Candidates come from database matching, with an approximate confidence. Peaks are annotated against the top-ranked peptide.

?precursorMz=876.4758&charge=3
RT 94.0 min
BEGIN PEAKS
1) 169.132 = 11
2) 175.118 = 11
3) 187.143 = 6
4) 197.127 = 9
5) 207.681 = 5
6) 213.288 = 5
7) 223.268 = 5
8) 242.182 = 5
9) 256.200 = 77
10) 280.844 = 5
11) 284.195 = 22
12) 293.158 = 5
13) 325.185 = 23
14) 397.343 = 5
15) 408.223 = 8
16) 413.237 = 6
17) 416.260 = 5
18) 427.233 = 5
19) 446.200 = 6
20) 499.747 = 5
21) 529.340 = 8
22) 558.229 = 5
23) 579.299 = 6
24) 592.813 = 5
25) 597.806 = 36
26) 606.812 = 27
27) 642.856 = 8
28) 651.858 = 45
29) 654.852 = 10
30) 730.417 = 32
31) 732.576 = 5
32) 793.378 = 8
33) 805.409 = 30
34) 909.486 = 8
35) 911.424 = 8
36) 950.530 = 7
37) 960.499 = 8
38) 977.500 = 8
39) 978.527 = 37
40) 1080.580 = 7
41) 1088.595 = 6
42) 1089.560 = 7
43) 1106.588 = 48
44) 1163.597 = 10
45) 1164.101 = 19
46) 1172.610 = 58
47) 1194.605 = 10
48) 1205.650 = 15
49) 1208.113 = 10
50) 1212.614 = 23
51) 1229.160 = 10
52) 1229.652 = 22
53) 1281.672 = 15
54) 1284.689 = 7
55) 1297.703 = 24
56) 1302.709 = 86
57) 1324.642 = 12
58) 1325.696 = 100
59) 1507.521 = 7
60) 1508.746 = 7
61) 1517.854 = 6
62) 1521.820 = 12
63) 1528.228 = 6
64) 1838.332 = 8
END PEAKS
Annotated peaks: y(1) (175.12); y(3) (416.26); y(4) (529.34); y(6) (730.42); y(8) (978.53); y(9) (1106.59); y(10) (1205.65); y(11) (1302.71); y(11)²⁺ (651.86); y(16)²⁺ (950.53); y(20)²⁺ (1172.61); y(21)²⁺ (1229.16); b(2) (284.20); b(3) (413.24); b(8)²⁺ (499.75); b(10) (1212.61); b(10)²⁺ (606.81); b(11) (1325.70); b(13) (1521.82); y(9)-NH3 (1089.56); y(11)-H2O (1284.69); y(11)-H2O²⁺ (642.86); y(20)-H2O²⁺ (1163.60); y(20)-NH3²⁺ (1164.10); b(10)-H2O (1194.61); b(10)-H2O²⁺ (597.81); a(2) (256.20); a(11) (1297.70); int. PV-CO (169.13); int. PV (197.13); int. PVQ (325.19); y(21)²⁺ M+1 (1229.65)
Proposed peptides:
1) [Carbamidomethyl]-LLEGEENRITIPVQTFSNLQIR | likely, 75%

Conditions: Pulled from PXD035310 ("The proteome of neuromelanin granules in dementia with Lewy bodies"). Sample origin: Homo sapiens. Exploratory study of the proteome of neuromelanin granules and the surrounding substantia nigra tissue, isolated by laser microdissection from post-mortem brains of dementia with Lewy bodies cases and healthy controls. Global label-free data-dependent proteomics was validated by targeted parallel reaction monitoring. Digestion enzyme: trypsin. Fragmentation: HCD; instrument: Orbitrap Fusion Lumos.